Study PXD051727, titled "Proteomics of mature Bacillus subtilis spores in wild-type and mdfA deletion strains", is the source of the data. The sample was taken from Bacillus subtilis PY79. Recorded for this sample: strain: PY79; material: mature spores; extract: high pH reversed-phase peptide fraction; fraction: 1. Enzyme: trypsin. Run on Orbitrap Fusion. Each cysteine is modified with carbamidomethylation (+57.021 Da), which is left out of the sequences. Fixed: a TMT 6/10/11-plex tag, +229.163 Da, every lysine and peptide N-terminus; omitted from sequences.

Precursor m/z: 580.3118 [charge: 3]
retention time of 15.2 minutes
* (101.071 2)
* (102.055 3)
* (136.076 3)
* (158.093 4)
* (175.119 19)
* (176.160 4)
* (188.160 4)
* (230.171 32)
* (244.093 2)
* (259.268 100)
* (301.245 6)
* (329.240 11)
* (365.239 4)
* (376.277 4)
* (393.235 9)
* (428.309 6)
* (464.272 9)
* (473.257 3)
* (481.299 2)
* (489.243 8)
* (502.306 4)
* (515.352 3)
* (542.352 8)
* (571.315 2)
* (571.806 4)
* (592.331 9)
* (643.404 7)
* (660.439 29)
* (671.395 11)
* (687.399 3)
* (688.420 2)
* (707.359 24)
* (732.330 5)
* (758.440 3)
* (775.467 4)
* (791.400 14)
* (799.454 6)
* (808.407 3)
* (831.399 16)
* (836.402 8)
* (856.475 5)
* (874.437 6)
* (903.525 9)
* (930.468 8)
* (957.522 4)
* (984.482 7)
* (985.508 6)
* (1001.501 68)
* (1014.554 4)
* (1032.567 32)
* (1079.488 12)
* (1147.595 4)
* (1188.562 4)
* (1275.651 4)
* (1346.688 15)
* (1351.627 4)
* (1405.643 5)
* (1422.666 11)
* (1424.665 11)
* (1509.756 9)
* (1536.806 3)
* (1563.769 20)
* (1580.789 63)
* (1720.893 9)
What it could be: {"YAQN[Deamidated]EQDQKR": "99%"}
Modified residues: deamidation on N4; Precursor error: +4.8 ppm; Explained intensity: 35%; Backbone bonds with an ion: 8 of 9; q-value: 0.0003; Observed mass: 1737.914 Da; Order not shown by the fragments: Q8-K9
Labelled peaks:
y1 +R: 175.119
y3 +QK: 660.439
y4 +D: 775.467
y5 +Q: 903.525
y6 +E: 1032.567
y7 +N[Deamidated]: 1147.595
y8 +Q: 1275.651
y9 +A: 1346.688
b1 +Y: 393.235
b2 +A: 464.272
b3 +Q: 592.331
b4 +N[Deamidated]: 707.359
b5 +E: 836.402
b7 +QD: 1079.488
y1-NH3: 158.093
y2-NH3: 515.352
y4-NH3: 758.440
y6-H2O: 1014.554
a1: 365.239
a5: 808.407
immonium Q: 101.071
immonium E: 102.055
immonium Y: 136.076
intact tag: 230.171